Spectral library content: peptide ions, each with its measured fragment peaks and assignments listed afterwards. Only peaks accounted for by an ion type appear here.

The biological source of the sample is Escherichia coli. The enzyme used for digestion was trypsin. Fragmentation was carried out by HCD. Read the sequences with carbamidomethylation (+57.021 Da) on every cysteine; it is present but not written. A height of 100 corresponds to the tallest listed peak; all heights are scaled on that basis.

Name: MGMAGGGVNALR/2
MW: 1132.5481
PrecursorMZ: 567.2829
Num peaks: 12
161.075 9 a2
175.119 27 y1
189.069 40 b2
320.109 29 b3
473.279 8 y4
558.276 7 p-H2O²⁺
629.374 9 y6
686.395 28 y7
743.417 100 y8
814.453 86 y9
945.490 12 y10
1002.515 28 y11
Confidence in the match: 99%

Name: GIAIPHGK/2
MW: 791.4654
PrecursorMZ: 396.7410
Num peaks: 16
157.133 13 IA-CO internal
171.113 35 b2
185.129 4 IA internal
204.134 8 y2
207.124 5 PH-CO internal
219.627 2 y4²⁺
235.119 26 PH internal
242.150 30 b3
292.141 5 PHG internal
323.182 2 y3-H2O
341.193 16 y3
419.239 5 AIPH internal
420.236 35 y4-H2O
438.246 100 y4
551.329 13 y5
622.367 63 y6
Confidence in the match: 99%